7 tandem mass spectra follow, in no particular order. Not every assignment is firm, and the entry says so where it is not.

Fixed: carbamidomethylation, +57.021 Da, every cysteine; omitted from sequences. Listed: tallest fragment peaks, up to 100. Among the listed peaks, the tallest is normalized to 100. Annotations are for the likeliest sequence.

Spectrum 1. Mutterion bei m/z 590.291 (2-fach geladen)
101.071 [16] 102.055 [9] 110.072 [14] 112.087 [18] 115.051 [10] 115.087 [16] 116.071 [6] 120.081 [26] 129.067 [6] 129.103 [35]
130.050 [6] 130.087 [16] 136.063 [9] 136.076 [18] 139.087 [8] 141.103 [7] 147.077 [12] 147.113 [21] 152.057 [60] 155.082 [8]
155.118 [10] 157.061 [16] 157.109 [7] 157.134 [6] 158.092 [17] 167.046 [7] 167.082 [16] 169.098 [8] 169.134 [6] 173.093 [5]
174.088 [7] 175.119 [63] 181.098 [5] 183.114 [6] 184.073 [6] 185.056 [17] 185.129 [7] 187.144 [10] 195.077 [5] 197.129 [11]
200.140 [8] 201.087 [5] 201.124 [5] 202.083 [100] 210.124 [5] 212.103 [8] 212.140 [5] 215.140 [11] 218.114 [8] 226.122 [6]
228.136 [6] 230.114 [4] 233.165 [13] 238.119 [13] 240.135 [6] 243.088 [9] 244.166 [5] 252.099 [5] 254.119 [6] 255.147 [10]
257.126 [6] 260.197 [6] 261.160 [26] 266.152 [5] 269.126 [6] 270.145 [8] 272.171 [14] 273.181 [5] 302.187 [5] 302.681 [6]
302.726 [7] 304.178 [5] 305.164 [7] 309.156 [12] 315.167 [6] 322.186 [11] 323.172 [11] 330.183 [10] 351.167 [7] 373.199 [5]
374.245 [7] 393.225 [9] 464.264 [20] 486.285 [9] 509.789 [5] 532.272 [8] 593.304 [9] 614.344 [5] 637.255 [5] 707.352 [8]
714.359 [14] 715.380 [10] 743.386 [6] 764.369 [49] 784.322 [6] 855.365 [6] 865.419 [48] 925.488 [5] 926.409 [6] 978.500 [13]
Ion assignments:
- Imm-E, 102.055
- Imm-R-NH3, 112.087
- Imm-F, 120.081
- y1-H2O, 157.109
- y1-NH3, 158.092
- a2, 174.088
- y1, 175.119
- b2-H2O, 184.073
- b2-NH3, 185.056
- b2, 202.083
- y2-H2O, 304.178
- y2-NH3, 305.164
- b3, 315.167
- y2, 322.186
- y3, 393.225
- y4, 464.264
- y5, 593.304
- y6, 707.352
- y7, 764.369
- y8, 865.419
- y9, 978.500
Putative peptide: SNLTGNEAAFR (near certain)
Molecular formula: C49H78N16O18; Monoisotopic mass: 1178.5680 Da; Backbone bonds with an ion: 9 of 10; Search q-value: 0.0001; Taxon: Neurospora crassa

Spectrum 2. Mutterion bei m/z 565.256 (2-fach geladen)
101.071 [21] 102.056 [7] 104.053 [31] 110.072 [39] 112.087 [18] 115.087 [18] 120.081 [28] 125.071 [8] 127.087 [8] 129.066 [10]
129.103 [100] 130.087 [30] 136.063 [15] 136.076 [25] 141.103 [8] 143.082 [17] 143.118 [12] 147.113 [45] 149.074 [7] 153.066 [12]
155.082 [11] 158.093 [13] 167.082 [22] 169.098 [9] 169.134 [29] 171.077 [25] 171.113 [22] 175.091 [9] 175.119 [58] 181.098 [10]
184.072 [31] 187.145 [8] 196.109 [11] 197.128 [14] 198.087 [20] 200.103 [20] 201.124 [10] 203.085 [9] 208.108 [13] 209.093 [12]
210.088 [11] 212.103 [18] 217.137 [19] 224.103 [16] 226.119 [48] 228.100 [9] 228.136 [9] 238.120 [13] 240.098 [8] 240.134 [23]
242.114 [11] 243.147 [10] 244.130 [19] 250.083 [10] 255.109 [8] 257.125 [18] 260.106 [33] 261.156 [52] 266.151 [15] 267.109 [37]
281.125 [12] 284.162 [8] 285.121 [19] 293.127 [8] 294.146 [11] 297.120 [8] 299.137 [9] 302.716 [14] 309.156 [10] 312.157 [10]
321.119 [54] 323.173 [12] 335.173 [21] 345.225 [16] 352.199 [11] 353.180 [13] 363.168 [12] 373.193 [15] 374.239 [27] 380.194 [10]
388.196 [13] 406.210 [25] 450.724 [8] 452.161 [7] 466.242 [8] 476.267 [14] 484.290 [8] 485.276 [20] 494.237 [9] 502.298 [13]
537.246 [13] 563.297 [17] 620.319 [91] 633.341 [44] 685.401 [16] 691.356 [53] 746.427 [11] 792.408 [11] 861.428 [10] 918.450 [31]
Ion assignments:
- Imm-M, 104.053
- Imm-R-NH3, 112.087
- a2, 143.118
- y1-NH3, 158.093
- b2, 171.113
- y1, 175.119
- b3-H3PO4, 240.134
- y3, 345.225
- y8-NH3 2+, 388.196
- y4, 476.267
- y5, 563.297
- y6, 620.319
- y7, 691.356
- y8, 792.408
- y9-H3PO4, 861.428
- y10-H3PO4, 918.450
Putative peptide: LGS(+79.97)TAGSMGLR (near certain)
Molecular formula: C42H77N14O18PS; Monoisotopic mass: 1128.4999 Da; Backbone bonds with an ion: 8 of 10; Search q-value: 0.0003; Taxon: Neurospora crassa

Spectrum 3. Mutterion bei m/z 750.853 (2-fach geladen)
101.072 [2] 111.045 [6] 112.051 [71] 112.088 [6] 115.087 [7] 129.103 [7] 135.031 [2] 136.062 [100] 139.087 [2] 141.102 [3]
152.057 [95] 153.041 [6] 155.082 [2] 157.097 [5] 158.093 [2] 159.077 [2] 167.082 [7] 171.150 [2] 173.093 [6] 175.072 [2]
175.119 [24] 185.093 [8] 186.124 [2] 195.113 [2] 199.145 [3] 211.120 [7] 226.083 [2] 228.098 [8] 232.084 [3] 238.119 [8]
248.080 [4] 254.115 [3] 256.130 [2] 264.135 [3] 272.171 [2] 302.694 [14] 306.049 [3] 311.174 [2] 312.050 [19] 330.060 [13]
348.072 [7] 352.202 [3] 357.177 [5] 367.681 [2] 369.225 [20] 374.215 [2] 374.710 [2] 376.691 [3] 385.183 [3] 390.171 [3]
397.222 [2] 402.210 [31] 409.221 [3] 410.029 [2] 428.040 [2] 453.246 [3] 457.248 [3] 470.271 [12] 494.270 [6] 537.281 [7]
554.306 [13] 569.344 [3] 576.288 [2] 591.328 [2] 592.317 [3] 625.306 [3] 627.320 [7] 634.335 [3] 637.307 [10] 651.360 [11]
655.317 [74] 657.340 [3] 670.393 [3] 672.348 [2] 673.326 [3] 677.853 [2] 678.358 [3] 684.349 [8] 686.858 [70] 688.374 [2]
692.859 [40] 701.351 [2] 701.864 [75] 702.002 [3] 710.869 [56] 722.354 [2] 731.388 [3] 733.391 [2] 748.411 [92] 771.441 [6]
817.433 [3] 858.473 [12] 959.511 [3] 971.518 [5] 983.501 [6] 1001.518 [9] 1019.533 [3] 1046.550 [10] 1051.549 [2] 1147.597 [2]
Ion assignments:
- Imm-R-NH3, 112.088
- b2-H2O, 155.082
- y1-NH3, 158.093
- b2, 173.093
- y1, 175.119
- b3-H3PO4, 256.130
- y2, 272.171
- y3-NH3, 352.202
- b4-H3PO4, 357.177
- y3, 369.225
- y4-NH3, 453.246
- y4, 470.271
- y5, 569.344
- y6, 670.393
- p-H3PO4 2+, 701.864
- y7, 771.441
- y8, 858.473
- y9, 959.511
- y10, 1046.550
- y11, 1147.597
Putative peptide: ATT(+79.97)TSTSTTVTPPR (likely) or ATTT(+79.97)STSTTVTPPR (long shot)
The doubt is over which residue is modified.
Taxon: Neurospora crassa

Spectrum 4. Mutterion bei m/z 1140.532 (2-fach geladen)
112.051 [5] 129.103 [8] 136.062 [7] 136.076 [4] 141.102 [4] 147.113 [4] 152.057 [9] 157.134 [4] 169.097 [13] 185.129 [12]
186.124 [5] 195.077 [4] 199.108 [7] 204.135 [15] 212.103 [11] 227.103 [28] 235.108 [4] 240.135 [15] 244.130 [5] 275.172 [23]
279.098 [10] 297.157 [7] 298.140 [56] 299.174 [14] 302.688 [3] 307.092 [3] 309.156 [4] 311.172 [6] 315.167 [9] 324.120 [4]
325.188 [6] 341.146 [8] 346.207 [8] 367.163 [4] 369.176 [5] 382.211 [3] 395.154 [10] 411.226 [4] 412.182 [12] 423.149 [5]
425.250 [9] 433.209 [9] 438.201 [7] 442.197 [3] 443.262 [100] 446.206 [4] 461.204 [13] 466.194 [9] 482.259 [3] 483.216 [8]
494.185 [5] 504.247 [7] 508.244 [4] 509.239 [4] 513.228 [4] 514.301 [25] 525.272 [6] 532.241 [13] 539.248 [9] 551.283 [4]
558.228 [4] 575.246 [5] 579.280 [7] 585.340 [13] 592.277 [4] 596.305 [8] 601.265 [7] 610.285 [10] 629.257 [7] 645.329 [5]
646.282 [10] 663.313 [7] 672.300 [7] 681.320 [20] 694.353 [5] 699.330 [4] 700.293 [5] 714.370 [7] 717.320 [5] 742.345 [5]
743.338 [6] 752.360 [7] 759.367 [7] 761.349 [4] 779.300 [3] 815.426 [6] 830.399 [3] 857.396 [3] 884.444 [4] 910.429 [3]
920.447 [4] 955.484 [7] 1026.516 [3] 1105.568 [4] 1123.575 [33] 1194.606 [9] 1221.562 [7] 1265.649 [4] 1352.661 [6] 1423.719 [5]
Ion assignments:
- y1-H2O, 129.103
- Imm-Y, 136.076
- int. AP-CO, 141.102
- y1, 147.113
- a2, 157.134
- int. AP, 169.097
- b2, 185.129
- y2-H2O, 186.124
- int. PE-CO, 199.108
- y2, 204.135
- int. NP, 212.103
- int. PE, 227.103
- int. AY, 235.108
- int. AAP, 240.135
- y3, 275.172
- int. PAAG, 297.157
- int. PEA, 298.140
- b3, 299.174
- int. AAPA, 311.172
- int. NPE, 341.146
- y4, 346.207
- int. EAAP, 369.176
- int. ANPE, 412.182
- y5, 443.262
- int. PEAY, 461.204
- b5-NH3, 508.244
- y6, 514.301
- b5, 525.272
- int. PEAYA, 532.241
- b6-NH3, 579.280
- y7, 585.340
- b6, 596.305
- y8, 714.370
- y16-NH3 2+, 717.320
- b7-NH3, 742.345
- y17-H2O 2+, 752.360
- b7, 759.367
- y17 2+, 761.349
- y9, 815.426
- b8, 830.399
- y10-H3PO4, 884.444
- y11-H3PO4, 955.484
- y12-H3PO4, 1026.516
- y13-H3PO4, 1123.575
- y14-H3PO4, 1194.606
- y13, 1221.562
- y15-H3PO4, 1265.649
- y16-H3PO4, 1352.661
- y17-H3PO4, 1423.719
Putative peptide: IANPEAYASAAPAAS(+79.97)TEAAPAAGK (near certain)
Molecular formula: C95H151N26O37P; Monoisotopic mass: 2279.0471 Da; Backbone bonds with an ion: 16 of 23; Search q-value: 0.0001; Taxon: Neurospora crassa

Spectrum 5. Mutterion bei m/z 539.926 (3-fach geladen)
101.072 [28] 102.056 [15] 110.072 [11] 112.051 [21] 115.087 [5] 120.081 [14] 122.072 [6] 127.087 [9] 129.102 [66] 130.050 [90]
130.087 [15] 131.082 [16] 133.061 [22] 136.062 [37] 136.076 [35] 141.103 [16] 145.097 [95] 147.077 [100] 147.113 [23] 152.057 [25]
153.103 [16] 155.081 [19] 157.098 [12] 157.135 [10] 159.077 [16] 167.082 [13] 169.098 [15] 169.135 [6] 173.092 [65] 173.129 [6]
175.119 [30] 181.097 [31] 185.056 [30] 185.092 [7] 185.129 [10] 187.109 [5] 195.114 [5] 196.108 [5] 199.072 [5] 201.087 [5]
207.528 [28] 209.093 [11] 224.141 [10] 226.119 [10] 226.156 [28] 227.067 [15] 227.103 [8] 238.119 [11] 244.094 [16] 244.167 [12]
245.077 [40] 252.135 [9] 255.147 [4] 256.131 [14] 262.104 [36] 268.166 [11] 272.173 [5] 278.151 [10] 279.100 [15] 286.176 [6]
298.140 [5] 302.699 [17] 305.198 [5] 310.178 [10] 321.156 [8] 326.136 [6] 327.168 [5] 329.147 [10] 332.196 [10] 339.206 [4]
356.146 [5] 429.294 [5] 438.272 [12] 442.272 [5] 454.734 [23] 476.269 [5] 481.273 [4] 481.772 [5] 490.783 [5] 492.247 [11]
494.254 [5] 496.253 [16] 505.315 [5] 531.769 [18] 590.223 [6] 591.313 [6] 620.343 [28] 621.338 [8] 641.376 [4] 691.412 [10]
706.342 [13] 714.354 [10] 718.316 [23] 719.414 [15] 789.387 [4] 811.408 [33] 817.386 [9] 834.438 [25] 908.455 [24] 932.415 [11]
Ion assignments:
- Imm-H, 110.072
- y1-H2O, 129.102
- y1-NH3, 130.087
- y2 2+, 131.082
- a2, 145.097
- y1, 147.113
- b2-H2O, 155.081
- b2, 173.092
- b3-H2O, 256.131
- int. TAL-H2O, 268.166
- int. TAL, 286.176
- b4-H2O, 327.168
- y9 2+, 454.734
- y10-H3PO4 2+, 496.253
- y11-H3PO4 2+, 531.769
- y7, 714.354
- y8, 811.408
- y9, 908.455
Putative peptide: TATALAT(+79.97)PPATSHGNK (near certain)
Molecular formula: C65H109N20O26P; Monoisotopic mass: 1616.7560 Da; Backbone bonds with an ion: 6 of 15; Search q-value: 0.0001; Taxon: Neurospora crassa

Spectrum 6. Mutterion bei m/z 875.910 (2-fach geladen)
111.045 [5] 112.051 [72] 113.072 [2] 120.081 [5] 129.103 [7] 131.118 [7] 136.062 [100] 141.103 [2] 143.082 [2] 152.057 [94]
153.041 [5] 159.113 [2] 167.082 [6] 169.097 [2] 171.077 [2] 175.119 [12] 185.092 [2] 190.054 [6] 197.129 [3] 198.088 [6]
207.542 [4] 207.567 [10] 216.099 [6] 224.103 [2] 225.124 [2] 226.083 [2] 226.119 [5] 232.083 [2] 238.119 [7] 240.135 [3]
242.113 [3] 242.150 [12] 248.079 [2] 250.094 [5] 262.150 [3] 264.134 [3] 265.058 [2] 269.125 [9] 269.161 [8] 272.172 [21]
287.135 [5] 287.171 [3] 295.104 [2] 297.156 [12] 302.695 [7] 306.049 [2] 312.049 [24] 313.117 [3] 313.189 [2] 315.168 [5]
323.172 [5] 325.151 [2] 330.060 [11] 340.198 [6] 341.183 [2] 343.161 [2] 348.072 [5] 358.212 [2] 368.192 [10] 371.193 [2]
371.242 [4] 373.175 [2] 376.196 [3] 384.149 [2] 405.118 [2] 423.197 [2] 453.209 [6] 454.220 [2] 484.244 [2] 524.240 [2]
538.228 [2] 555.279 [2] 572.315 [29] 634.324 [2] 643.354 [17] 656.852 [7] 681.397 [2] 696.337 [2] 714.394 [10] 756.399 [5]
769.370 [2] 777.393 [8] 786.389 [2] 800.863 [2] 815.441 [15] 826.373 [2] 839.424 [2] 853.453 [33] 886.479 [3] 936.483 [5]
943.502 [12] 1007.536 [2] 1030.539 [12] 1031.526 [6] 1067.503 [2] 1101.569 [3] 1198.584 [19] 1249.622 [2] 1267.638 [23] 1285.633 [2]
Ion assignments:
- y1, 175.119
- b3-H2O, 198.088
- b3, 216.099
- int. AAP, 240.135
- y2, 262.150
- int. ASGA, 287.135
- a4, 287.171
- b4-H2O, 297.156
- b4, 315.168
- int. TAAP, 341.183
- b5-H2O, 368.192
- y3, 376.196
- y5, 572.315
- y14-H3PO4 2+, 634.324
- y6, 643.354
- y7, 714.394
- y8, 815.441
- y9, 886.479
- y10, 943.502
- y11, 1030.539
- y12, 1101.569
- y14-H3PO4, 1267.638
Putative peptide: AGSVAPS(+79.97)ASGATAAPVNSR (near certain)
Molecular formula: C68H116N23O29P; Monoisotopic mass: 1749.8047 Da; Backbone bonds with an ion: 13 of 18; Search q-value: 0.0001; Taxon: Neurospora crassa

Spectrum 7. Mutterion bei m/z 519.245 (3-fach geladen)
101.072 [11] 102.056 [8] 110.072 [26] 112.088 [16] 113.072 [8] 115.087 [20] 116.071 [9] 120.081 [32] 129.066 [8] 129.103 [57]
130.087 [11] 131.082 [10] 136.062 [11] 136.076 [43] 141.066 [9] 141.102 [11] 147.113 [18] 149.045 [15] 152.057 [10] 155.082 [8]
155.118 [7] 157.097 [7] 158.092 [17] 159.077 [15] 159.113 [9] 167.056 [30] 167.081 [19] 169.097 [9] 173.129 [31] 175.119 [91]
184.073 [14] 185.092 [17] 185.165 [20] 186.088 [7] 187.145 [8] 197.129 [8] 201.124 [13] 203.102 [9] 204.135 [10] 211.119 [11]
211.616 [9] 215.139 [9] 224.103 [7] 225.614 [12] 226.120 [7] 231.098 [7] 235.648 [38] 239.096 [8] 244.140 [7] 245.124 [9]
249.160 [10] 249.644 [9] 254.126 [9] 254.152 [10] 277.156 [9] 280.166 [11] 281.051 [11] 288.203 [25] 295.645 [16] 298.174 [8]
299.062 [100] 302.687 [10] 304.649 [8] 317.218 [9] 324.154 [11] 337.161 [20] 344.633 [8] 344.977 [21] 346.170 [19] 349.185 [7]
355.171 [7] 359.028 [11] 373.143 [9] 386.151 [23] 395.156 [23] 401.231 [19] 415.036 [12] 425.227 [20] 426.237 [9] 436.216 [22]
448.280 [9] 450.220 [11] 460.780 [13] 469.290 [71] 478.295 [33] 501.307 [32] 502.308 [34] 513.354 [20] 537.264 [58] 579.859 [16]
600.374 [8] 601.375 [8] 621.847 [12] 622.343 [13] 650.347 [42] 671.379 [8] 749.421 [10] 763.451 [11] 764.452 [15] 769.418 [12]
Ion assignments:
- Imm-H, 110.072
- Imm-R-NH3, 112.088
- y1-NH3, 158.092
- y1, 175.119
- b4-H3PO4 2+, 225.614
- b2, 244.140
- y2-NH3, 245.124
- b5-H3PO4 2+, 254.126
- b6-H3PO4 2+, 304.649
- b6-H2O 2+, 344.633
- y3, 349.185
- b7-H3PO4 2+, 355.171
- b7-H2O 2+, 395.156
- y4, 436.216
- b4-H3PO4, 450.220
- y5, 537.264
- y6, 650.347
- y7, 749.421
Putative peptide: RSS(+79.97)HGTTVITSSSR (likely) or RS(+79.97)SHGTTVITSSSR (long shot)
The doubt is over which residue is modified.
Taxon: Neurospora crassa

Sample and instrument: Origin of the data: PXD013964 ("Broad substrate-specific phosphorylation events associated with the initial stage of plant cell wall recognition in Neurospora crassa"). This one is from Neurospora crassa. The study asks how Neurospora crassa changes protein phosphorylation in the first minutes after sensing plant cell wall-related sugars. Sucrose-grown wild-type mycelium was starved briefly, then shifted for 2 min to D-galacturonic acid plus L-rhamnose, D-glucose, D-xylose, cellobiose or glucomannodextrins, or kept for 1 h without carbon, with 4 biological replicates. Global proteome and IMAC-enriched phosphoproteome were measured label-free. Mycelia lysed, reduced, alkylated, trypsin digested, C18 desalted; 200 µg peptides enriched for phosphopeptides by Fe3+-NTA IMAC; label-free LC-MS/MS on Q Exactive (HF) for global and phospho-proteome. Cleaved with trypsin.